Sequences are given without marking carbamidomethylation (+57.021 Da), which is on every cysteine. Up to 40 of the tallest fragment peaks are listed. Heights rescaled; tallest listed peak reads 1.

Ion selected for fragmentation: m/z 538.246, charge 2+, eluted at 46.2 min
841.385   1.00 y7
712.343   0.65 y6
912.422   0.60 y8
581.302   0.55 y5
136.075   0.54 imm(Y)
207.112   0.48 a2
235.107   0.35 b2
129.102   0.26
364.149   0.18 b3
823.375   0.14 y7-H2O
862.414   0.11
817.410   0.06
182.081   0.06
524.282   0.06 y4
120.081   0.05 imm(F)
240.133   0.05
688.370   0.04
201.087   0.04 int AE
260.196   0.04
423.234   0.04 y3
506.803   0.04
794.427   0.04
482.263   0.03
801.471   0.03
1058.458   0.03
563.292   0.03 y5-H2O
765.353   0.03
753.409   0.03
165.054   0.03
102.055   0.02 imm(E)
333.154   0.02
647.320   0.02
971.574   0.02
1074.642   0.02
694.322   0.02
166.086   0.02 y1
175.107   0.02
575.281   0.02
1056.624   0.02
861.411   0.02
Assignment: YAEMGTRTF (confidence 0.99)
Formula: C47H70N12O15S
Monoisotopic mass: 1074.4804 Da
Explained intensity: 81%
Bonds covered: 7 of 8
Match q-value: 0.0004
Protein: UDP-glucose:glycoprotein glucosyltransferase 2 (UGGT2, Q9NYU1)
Precursor neutral mass: 1074.477 Da

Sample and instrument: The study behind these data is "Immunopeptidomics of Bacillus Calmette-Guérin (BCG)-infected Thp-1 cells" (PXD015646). Sample conditions: organism: Homo sapiens infected with Mycobacterium bovis BCG; strain: THP-1; material: macrophage-like cells (PMA-differentiated); treatment: infection with BCG-GFP; extract: HLA class I-bound peptides (W6/32 immunoprecipitation); fraction: pooled odd HPLC fractions. The peptides went into the measurement without being digested by a protease. Analysis was carried out on Orbitrap Fusion Lumos.